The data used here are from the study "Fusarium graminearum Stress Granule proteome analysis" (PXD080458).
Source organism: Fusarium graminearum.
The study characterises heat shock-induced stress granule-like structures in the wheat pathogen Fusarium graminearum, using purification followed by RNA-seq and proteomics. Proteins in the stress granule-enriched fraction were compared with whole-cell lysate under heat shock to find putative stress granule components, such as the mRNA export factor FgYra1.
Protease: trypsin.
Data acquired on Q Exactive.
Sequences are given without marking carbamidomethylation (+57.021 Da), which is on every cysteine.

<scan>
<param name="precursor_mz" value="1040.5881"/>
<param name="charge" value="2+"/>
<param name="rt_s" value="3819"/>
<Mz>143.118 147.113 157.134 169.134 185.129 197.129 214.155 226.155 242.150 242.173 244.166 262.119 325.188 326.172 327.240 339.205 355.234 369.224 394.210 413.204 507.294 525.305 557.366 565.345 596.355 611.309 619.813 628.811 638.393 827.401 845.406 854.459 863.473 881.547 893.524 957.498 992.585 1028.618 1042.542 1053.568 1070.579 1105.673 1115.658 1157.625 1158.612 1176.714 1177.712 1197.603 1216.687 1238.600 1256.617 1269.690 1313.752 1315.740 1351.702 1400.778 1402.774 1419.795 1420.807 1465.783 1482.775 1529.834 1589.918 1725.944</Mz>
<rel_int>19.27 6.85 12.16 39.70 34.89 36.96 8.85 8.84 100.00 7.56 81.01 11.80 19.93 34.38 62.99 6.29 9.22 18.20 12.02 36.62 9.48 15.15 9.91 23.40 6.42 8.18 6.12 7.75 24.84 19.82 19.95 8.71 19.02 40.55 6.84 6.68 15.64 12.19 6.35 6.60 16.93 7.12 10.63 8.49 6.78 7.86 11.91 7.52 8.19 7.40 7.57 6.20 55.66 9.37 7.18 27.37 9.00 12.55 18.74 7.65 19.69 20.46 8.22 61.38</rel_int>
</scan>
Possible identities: {"LAGIPVESPTSFPVQSLIPK": "firm"}
Elemental formula: C97H158N22O28
Matched intensity: 67%
Backbone bonds with an ion: 13 of 19
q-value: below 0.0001
Protein match: Homoserine dehydrogenase (FUG_LOCUS306119, A0A2H3GQH8)
Location: 234-253
Taxon: Gibberella zeae
Measured neutral mass: 2079.162 Da
Peak identities: 147.113: y1+ | 157.134: a2+ | 169.134: int PV-CO | 185.129: b2+ | 197.129: int PV | 214.155: a3+ | 226.155: y2-H2O+ | 242.150: b3+ | 244.166: y2+ | 325.188: int PVQ | 326.172: int PVE | 327.240: a4+ | 339.205: int AGIP | 355.234: b4+ | 413.204: int PVES | 525.305: int PVQSL | 557.366: y5+ | 611.309: int PVESPT | 638.393: int PVQSLI | 863.473: y16++ | 881.547: y8+ | 1028.618: y9+ | 1115.658: y10+ | 1216.687: y11+ | 1313.752: y12+ | 1400.778: y13+ | 1529.834: y14+ | 1725.944: y16+